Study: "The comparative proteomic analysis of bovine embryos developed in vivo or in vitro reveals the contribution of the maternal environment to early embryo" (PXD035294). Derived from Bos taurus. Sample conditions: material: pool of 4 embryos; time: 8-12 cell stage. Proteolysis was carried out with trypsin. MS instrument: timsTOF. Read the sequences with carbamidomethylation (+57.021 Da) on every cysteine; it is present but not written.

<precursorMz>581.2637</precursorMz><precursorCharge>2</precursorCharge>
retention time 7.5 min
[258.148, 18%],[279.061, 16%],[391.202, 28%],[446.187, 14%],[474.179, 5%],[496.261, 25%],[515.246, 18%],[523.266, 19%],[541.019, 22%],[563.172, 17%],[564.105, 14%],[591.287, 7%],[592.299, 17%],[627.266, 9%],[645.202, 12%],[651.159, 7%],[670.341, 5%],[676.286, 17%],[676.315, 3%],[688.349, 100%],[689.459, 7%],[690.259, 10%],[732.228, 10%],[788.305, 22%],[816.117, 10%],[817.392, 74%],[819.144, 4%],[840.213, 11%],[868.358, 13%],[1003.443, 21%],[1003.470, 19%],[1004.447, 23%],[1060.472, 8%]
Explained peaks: 688.35 (y6+); 817.39 (y7+); 1003.47 (y9+); 1060.47 (y10+); 474.18 (b5+); 258.15 (y2-H2O+); 670.34 (y6-H2O+); 868.36 (b9-H2O+); 446.19 (a5+)
What it could be:
1. TGGEEPSEVEK [0.90]
PTMs: none | Elemental formula: C47H76N12O22 | Error: -5.9 ppm | Bonds covered: 4 of 10 | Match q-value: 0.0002 | Source protein: Paralemmin 3 (PALM3, A0A3Q1LZW1) | Residues: 590-600 | Taxon: Bos taurus | Measured neutral mass: 1160.513 Da